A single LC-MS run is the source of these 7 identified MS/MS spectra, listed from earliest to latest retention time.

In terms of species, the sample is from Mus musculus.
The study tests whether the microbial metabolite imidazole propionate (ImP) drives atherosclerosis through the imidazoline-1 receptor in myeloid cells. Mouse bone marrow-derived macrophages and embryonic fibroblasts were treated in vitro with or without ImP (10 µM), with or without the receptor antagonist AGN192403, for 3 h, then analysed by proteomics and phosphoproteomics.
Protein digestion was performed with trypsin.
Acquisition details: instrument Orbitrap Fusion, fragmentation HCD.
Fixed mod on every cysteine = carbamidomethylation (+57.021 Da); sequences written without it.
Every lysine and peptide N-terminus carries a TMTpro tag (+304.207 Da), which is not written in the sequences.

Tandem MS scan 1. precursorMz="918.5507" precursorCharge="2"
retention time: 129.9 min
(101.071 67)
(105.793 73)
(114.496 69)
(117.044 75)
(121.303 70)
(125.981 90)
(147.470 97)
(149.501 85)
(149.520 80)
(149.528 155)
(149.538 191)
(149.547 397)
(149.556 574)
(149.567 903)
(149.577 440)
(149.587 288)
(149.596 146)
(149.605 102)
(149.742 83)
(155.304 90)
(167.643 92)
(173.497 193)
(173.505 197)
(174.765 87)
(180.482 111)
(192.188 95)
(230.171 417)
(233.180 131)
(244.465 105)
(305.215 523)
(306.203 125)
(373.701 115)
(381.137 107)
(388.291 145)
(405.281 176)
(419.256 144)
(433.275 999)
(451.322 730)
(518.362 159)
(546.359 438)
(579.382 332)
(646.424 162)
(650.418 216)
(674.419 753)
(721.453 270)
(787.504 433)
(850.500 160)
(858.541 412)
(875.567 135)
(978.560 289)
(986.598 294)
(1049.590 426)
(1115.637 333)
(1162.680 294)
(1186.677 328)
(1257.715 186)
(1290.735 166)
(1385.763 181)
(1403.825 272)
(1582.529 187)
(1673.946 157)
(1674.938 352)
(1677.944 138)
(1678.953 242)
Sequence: QLQLAQEAAQK, 99%
Molecular formula: C68[13C]14H140N18[15N]4O24
Share of listed intensity explained: 54%
Annotation: 101.071 (imm Q); 305.215 (whole tag); 405.281 (a1); 433.275 (b1); 451.322 (y1); 518.362 (a2); 546.359 (b2); 579.382 (y2); 646.424 (a3); 650.418 (y3); 674.419 (b3); 721.453 (y4); 787.504 (b4); 850.500 (y5); 858.541 (b5); 978.560 (y6); 986.598 (b6); 1049.590 (y7); 1115.637 (b7); 1162.680 (y8); 1186.677 (b8); 1257.715 (b9); 1290.735 (y9); 1385.763 (b10); 1403.825 (y10)

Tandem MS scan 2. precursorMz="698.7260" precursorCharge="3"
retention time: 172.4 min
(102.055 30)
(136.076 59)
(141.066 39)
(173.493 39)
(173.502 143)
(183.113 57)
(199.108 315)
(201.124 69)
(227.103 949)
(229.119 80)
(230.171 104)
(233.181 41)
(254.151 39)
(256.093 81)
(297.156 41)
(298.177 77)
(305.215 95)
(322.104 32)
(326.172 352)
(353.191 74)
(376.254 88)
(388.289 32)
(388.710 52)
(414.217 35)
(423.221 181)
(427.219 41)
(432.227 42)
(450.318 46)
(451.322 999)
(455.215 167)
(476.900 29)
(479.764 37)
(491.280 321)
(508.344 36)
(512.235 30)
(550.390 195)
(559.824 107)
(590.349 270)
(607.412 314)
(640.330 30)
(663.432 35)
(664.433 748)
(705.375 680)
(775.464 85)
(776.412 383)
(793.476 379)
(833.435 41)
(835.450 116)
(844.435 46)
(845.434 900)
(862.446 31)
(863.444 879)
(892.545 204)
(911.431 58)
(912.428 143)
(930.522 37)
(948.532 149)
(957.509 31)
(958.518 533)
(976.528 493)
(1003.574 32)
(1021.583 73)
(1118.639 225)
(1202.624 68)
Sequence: ADVDASLPEVEGGVK, 99%
Molecular formula: C79[13C]14H154N18[15N]4O31
Share of listed intensity explained: 87%
Annotation: 102.055 (imm E); 183.113 (internal SL-H2O); 199.108 (internal PE-CO); 201.124 (internal SL); 227.103 (internal PE); 229.119 (internal EV); 298.177 (internal SLP); 305.215 (whole tag); 326.172 (internal PEV); 376.254 (b1); 427.219 (internal SLPE); 451.322 (y1); 455.215 (internal PEVE); 491.280 (b2); 512.235 (internal PEVEG); 550.390 (y2); 559.824 (y8++); 590.349 (b3); 607.412 (y3); 664.433 (y4); 705.375 (b4); 775.464 (y5-H2O); 776.412 (b5); 793.476 (y5); 835.450 (a6); 845.434 (b6-H2O); 863.444 (b6); 892.545 (y6); 948.532 (a7); 958.518 (b7-H2O); 976.528 (b7); 1003.574 (y7-H2O); 1021.583 (y7); 1118.639 (y8); 1202.624 (b9)

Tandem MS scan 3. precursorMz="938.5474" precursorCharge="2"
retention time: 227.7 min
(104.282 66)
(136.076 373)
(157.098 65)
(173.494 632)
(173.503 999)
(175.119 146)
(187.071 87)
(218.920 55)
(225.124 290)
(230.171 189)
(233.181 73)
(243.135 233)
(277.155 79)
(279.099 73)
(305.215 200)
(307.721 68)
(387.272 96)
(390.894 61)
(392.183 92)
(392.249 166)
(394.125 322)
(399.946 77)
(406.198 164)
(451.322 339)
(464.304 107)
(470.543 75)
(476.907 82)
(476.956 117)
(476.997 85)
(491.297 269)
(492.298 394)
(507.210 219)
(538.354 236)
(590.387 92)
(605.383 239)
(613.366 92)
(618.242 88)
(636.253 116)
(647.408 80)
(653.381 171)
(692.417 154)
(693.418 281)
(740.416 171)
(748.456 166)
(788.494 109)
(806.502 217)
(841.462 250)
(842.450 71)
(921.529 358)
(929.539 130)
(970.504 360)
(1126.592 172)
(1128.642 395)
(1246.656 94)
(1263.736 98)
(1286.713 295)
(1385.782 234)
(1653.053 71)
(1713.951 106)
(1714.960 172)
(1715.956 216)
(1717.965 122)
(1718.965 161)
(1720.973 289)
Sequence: SVVGTPAYLAPEVLR, 99%
Molecular formula: C80[13C]7H143N19[15N]2O24
Share of listed intensity explained: 21%
Annotation: 136.076 (imm Y); 175.119 (y1); 305.215 (whole tag); 387.272 (y3); 392.249 (b1); 590.387 (b3); 613.366 (y5); 647.408 (b4); 748.456 (b5); 929.539 (p-H2O++); 1128.642 (y10); 1263.736 (b10); 1286.713 (y12); 1385.782 (y13)

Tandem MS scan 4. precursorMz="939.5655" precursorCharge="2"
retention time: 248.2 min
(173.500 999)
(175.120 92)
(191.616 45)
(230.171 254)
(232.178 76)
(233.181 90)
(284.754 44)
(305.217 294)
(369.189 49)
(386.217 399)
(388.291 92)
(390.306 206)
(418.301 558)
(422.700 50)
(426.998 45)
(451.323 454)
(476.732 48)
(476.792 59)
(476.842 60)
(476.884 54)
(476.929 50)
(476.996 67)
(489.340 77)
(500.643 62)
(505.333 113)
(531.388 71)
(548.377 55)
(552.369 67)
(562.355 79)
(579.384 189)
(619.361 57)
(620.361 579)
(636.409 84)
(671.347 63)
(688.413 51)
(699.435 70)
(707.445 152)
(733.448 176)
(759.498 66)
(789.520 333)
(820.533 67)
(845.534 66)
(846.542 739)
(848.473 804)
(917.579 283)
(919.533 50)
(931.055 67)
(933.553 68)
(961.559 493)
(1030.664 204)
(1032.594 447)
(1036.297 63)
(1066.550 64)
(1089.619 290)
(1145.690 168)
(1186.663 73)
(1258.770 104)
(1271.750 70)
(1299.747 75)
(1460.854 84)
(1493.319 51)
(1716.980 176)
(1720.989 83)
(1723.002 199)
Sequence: LSDIDLAGPLQK, 99%
Molecular formula: C72[13C]14H146N16[15N]4O25
Share of listed intensity explained: 60%
Annotation: 305.217 (whole tag); 390.306 (a1); 418.301 (b1); 451.323 (y1); 505.333 (b2); 562.355 (y2-NH3); 579.384 (y2); 620.361 (b3); 733.448 (b4); 789.520 (y4); 846.542 (y5); 848.473 (b5); 917.579 (y6); 931.055 (p-NH3++); 961.559 (b6); 1030.664 (y7); 1032.594 (b7); 1089.619 (b8); 1145.690 (y8); 1186.663 (b9); 1258.770 (y9); 1299.747 (b10)

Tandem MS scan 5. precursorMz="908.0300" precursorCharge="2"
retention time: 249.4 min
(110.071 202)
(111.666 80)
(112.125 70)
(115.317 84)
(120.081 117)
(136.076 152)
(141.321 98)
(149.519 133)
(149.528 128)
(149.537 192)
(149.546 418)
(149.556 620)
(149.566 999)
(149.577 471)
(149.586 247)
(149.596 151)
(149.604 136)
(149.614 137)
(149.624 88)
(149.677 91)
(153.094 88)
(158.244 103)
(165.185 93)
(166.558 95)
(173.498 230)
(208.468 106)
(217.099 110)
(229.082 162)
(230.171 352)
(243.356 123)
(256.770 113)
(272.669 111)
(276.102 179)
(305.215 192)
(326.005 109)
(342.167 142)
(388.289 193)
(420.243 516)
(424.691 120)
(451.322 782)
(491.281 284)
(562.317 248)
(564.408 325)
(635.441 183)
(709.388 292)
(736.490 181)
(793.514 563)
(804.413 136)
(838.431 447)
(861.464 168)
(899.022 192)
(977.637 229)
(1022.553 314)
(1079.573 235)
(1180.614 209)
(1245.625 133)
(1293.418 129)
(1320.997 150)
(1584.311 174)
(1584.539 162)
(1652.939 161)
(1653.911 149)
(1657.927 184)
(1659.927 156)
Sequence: DAAFEALGTALK, 99%
Molecular formula: C70[13C]14H137N15[15N]4O24
Share of listed intensity explained: 38%
Annotation: 120.081 (imm F); 305.215 (whole tag); 420.243 (b1); 451.322 (y1); 491.281 (b2); 562.317 (b3); 564.408 (y2); 635.441 (y3); 709.388 (b4); 736.490 (y4); 793.514 (y5); 838.431 (b5); 899.022 (p-H2O++); 977.637 (y7); 1022.553 (b7); 1079.573 (b8); 1180.614 (b9)

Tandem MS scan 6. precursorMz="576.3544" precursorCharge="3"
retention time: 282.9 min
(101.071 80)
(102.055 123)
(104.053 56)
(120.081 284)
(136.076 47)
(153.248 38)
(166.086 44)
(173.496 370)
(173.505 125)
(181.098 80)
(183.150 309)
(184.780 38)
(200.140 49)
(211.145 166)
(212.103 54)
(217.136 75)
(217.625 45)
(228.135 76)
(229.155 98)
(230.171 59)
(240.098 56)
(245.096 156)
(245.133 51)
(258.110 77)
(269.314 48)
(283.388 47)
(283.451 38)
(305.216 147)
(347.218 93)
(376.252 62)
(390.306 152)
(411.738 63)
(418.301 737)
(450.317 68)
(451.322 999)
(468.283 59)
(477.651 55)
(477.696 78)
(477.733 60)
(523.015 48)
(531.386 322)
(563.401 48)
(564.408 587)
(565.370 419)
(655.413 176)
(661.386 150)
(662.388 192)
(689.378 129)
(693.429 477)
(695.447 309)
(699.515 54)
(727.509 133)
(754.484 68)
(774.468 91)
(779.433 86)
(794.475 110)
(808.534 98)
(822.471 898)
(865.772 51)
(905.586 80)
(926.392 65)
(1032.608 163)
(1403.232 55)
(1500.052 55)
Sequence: LFQEPLMLK, 99%
Molecular formula: C69[13C]14H137N13[15N]4O19S
Share of listed intensity explained: 64%
Annotation: 101.071 (imm Q); 102.055 (imm E); 104.053 (imm M); 120.081 (imm F); 183.150 (internal PL-CO); 211.145 (internal PL); 217.136 (internal LM-CO); 240.098 (internal QE-H2O); 245.133 (internal LM); 258.110 (internal QE); 305.216 (whole tag); 390.306 (a1); 418.301 (b1); 451.322 (y1); 564.408 (y2); 565.370 (b2); 693.429 (b3); 695.447 (y3); 794.475 (a4); 808.534 (y4); 822.471 (b4); 905.586 (y5); 1032.608 (b6)

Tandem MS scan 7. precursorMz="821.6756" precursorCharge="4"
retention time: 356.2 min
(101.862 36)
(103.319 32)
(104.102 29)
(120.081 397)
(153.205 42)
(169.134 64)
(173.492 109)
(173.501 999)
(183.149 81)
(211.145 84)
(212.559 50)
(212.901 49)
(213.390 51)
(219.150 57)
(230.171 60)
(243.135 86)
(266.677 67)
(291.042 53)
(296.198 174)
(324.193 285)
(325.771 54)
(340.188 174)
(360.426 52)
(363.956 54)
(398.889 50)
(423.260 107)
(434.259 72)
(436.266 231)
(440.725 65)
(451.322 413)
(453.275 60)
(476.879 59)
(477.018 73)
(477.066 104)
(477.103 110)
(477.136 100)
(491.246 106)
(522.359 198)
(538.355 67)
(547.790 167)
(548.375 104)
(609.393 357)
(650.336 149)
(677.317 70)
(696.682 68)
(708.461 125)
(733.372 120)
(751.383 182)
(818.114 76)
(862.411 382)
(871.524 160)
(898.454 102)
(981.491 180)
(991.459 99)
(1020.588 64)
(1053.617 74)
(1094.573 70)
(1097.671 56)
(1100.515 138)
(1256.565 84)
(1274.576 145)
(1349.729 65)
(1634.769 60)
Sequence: ESETFSDSSPIEIIDEFPTFVSAK, 90%
Molecular formula: C136[13C]14H229N27[15N]4O50
Share of listed intensity explained: 36%
Annotation: 120.081 (imm F); 296.198 (y3-H2O++); 340.188 (internal PIE); 434.259 (b1); 451.322 (y1); 453.275 (internal PIEI); 522.359 (y2); 609.393 (y3); 650.336 (b3); 708.461 (y4); 733.372 (b4-H2O); 751.383 (b4); 898.454 (b5); 1100.515 (b7); 1256.565 (b9-H2O); 1274.576 (b9)